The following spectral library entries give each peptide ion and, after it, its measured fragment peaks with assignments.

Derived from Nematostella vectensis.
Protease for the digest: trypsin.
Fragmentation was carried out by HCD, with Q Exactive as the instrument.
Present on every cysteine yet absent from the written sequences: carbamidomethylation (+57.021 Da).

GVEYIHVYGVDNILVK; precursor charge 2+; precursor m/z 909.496
{129.102, 639}(a2) {130.086, 150}(y1-NH3) {133.043, 172} {136.076, 576}(imm(Y)) {147.113, 385}(y1)
{157.097, 272}(b2) {159.092, 240} {173.129, 151} {175.119, 162} {186.088, 149}
{201.122, 160} {202.082, 999} {212.103, 156} {232.140, 526} {246.181, 284}(y2)
{257.124, 349} {273.120, 149} {286.139, 327}(b3) {293.112, 198} {318.144, 159}
{329.181, 153} {331.208, 149} {333.122, 439} {336.156, 179} {353.181, 227}
{359.265, 171}(y3) {402.245, 433} {449.201, 254}(b4) {539.305, 378} {563.806, 169}
{599.332, 163} {617.303, 155} {628.853, 181}(y11++) {634.327, 171} {688.334, 149}
{699.353, 346}(b6) {732.315, 149} {733.319, 157} {798.414, 392}(b7) {812.423, 194}
{857.526, 164} {891.443, 154} {895.547, 216} {900.912, 170} {966.573, 210}
{972.450, 512} {973.454, 669} {1020.567, 412}(y9) {1070.068, 150} {1085.534, 489}
{1086.536, 803} {1119.632, 273}(y10) {1170.632, 175} {1184.589, 164} {1185.608, 309}
{1197.643, 250} {1256.695, 286}(y11) {1296.717, 147} {1298.652, 226} {1299.649, 535}
{1346.636, 150}(b12) {1382.760, 509} {1459.721, 146}(b13) {1485.736, 186}
Probability correct: 99%